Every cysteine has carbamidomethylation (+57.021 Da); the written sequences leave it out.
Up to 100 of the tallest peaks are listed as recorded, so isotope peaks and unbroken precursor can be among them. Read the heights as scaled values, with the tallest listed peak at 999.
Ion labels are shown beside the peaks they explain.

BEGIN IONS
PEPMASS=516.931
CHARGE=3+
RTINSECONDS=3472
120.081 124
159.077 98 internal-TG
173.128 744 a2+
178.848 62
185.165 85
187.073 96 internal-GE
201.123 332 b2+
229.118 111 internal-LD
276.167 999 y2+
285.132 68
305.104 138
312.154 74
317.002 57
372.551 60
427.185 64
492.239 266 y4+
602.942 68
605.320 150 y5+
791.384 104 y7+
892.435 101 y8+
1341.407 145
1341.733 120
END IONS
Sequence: TVLDEVTGELTDTR (high, 90%)
Calculated mass: 1547.7679 Da | Backbone bonds with an ion: 6 of 13 | Protein match: Pre-mRNA-splicing factor RSE1 (SMACR_08834, A0A8S8Z9V9) | Residues: 686-699 | Protein's organism: Sordaria macrospora | Order taken from the database: T1-V2, L3-V6, G8-E9, T11-D12, T13-R14

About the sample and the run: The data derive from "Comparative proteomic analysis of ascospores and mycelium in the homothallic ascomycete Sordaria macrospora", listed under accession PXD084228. Source organism: Sordaria macrospora. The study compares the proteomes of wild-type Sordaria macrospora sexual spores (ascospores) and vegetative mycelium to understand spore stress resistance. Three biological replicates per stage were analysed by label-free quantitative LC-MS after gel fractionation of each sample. Conditions of this sample: genotype: wild type; medium: SWG medium. Digestion protease: trypsin. The instrument in this experiment was Q Exactive HF; ions were fragmented by HCD.